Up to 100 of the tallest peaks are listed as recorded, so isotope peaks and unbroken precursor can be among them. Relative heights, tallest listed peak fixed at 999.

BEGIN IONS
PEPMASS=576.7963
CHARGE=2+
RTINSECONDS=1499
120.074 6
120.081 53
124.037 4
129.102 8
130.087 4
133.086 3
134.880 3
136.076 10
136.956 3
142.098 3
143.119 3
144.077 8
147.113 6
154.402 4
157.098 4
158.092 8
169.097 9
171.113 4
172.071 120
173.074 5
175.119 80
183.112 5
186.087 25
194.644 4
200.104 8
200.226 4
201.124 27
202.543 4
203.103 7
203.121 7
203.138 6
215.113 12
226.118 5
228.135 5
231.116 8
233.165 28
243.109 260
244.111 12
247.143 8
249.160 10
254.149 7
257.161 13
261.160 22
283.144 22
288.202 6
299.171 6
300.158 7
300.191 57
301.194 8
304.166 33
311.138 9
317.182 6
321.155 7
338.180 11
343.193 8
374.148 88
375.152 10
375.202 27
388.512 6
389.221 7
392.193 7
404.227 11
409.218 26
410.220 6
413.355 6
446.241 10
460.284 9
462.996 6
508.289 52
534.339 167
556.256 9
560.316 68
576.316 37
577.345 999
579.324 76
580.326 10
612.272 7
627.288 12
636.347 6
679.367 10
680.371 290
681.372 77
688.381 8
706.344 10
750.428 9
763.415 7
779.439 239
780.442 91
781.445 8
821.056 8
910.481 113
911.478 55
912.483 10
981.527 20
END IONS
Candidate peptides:
1. [Carbamyl]-GAAMVTAVAYR: 99%
Calculated mass: 1151.5757 Da
Matched intensity: 49%
Interpreted peaks:
  136.08 immonium Y
  143.12 internal-AV-CO
  144.08 a2
  158.09 y1-NH3
  171.11 internal-AV
  172.07 b2
  173.07 b2 isotope
  175.12 y1
  183.11 internal-VT-H2O
  201.12 internal-VT
  203.12 internal-MV-CO
  215.11 a3
  231.12 internal-MV
  243.11 b3
  244.11 b3 isotope
  321.16 y2-NH3
  338.18 y2
  374.15 b4
  375.15 b4 isotope
  392.19 y3-NH3
  409.22 y3
  410.22 y3 isotope
  508.29 y4
  556.26 b6-H2O
  579.32 y5
  580.33 y5 isotope
  627.29 b7-H2O
  680.37 y6
  681.37 y6 isotope
  779.44 y7
  780.44 y7 isotope
  781.45 y7 2nd isotope
  910.48 y8
  911.48 y8 isotope
  912.48 y8 2nd isotope

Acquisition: Organism(s): Homo sapiens. Protease: trypsin. Fragmented using HCD.